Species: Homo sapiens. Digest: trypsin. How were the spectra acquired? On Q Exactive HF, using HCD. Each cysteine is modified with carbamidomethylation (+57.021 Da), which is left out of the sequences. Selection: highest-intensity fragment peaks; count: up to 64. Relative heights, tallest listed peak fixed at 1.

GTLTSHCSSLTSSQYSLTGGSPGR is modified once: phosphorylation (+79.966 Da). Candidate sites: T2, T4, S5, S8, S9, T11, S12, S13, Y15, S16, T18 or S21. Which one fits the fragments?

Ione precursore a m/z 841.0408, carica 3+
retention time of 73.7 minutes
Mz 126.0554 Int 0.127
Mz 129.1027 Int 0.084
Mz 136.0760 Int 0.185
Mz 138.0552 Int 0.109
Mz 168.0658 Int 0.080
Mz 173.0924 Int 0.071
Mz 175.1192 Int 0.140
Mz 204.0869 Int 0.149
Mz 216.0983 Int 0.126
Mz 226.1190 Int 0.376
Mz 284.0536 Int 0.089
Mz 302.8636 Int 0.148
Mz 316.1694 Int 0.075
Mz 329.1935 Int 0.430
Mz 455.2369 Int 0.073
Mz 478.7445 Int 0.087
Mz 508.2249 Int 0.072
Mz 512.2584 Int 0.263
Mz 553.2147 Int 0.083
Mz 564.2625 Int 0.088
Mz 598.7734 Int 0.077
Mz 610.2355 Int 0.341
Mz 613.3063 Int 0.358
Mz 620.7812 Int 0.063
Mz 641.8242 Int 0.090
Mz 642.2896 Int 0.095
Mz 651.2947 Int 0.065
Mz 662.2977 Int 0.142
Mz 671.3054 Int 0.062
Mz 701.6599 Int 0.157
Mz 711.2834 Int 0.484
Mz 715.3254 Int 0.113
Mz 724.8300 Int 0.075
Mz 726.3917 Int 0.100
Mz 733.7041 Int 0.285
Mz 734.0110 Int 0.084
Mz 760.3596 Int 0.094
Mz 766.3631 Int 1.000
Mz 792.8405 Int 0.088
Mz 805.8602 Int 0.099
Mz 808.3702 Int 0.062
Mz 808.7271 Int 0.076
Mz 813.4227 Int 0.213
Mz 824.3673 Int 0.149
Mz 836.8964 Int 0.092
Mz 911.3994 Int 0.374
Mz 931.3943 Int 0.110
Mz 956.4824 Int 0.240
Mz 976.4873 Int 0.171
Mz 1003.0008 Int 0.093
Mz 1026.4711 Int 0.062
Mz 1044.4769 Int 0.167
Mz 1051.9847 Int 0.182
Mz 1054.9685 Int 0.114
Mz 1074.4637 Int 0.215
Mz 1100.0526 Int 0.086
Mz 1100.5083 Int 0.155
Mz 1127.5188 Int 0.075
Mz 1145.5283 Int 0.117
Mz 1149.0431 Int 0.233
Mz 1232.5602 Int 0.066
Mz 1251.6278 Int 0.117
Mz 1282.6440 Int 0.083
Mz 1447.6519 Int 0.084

The site that agrees with y5 at 553.2147 and y6 at 610.2355 is S21 and not T18. Compatible with y6 at 610.2355, y7 at 711.2834 and y8 at 824.3673: S21. Not compatible: S16. y6 at 610.2355, y7 at 711.2834 and y9 at 911.3994 will fit S21 but will not fit Y15. With the modification at S21, the peptide reads GTLTSHCSSLTSSQYSLTGGS[Phospho]PGR.

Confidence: high
Peak assignments: 136.0760: immonium Y, 175.1192: y1, 216.0983: internal SQ, 329.1935: y3, 455.2369: y5-98, 512.2584: y6-98, 553.2147: y5, 564.2625: b11-18^2, 610.2355: y6, 613.3063: y7-98, 651.2947: b13-18^2, 711.2834: y7, 715.3254: b14-18^2, 726.3917: y8-98, 805.8602: b15^2, 813.4227: y9-98, 824.3673: y8, 911.3994: y9, 931.3943: b9, 976.4873: y10-98, 1026.4711: b10-18, 1044.4769: b10, 1074.4637: y10, 1127.5188: b11-18, 1145.5283: b11, 1232.5602: b12, 1447.6519: b14